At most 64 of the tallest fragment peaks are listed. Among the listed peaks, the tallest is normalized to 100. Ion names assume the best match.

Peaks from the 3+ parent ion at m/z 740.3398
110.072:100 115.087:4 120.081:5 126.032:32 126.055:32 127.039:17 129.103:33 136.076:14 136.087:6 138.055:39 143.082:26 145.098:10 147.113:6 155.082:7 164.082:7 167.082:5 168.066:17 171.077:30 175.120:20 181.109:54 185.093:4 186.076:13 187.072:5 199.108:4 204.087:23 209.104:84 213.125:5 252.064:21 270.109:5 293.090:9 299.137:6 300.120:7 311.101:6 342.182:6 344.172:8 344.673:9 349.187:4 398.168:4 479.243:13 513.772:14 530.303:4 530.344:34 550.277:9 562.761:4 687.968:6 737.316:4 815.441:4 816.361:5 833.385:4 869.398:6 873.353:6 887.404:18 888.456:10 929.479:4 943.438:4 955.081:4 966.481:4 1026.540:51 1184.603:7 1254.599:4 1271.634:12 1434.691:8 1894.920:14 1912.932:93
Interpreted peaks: [(175.120, "y1"), (530.344, "y4"), (562.761, "y9^2"), (209.104, "b2"), (550.277, "b5"), (344.172, "b6^2"), (815.441, "y7-98"), (929.479, "y8-98"), (1026.540, "y9-98"), (513.772, "y9-98^2"), (1184.603, "y11-98"), (1271.634, "y12-98"), (1434.691, "y13-98"), (1912.932, "y17-98"), (181.109, "a2"), (342.182, "int(PPF)"), (479.243, "int(PPFH)"), (110.072, "imm H"), (120.081, "imm F"), (136.076, "imm Y")]
Best candidate: HAPPFHYSSAPNS[Phospho]TDKLNR - more likely than not; HAPPFHYSSAPNST[Phospho]DKLNR - less likely
Neutral mass: 2217.998 Da

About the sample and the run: The sample originates from Exaiptasia diaphana. Cleaved with trypsin. The peak lists were processed by MaxQuant, which moves fragments of known charge to their 1+ m/z.